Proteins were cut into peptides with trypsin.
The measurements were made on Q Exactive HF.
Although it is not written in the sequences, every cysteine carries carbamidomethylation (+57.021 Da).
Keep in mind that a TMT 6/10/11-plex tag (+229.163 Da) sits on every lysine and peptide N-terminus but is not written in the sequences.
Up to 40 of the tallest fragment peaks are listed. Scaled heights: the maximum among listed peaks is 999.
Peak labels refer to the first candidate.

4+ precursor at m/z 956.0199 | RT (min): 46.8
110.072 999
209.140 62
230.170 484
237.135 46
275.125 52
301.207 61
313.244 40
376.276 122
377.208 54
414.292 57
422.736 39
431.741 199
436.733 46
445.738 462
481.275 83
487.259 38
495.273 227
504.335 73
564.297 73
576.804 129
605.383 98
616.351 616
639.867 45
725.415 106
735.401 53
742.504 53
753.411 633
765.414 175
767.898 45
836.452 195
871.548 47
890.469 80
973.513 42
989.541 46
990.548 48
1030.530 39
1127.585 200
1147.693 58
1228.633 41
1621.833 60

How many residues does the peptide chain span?
It contains 28 residues.

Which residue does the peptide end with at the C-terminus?
That is lysine (K).

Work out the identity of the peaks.
mz,ion
376.276,y1 +K
504.335,y2 +Q
605.383,y3 +T
765.414,y4 +C
836.452,y5 +A
973.513,y6 +H
487.259,y6^2
1030.530,y7 +G
1127.585,y8 +P
564.297,y8^2
1228.633,y9 +T
301.207,b1 +A
414.292,b2 +L
616.351,b4 +SD
753.411,b5 +H
377.208,b5^2
890.469,b6 +H
445.738,b6^2
989.541,b7 +V
495.273,b7^2
576.804,b8^2 +Y
1621.833,y13-CH4SO
735.401,b5-H2O
436.733,b6-H2O^2
767.898,b12-H2O^2
725.415,a5
209.140,internal HV-CO
237.135,internal HV
275.125,internal HH
110.072,Imm-H
230.170,cleaved tag
990.548,b7 13C

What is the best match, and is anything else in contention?
ALSDHHVYLEGTLLKPNM[Oxidation]VTPGHACTQK
Probability: 99%

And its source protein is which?
Fructose-bisphosphate aldolase A (Aldoa, P05064), residues 216 to 243 (shared; other genes: 1).

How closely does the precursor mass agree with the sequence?
We calculate m/z 956.0166, so the error is +3.5 ppm.

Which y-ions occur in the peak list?
y1, y2, y3, y4, y5, y6, y7, y8 and y9.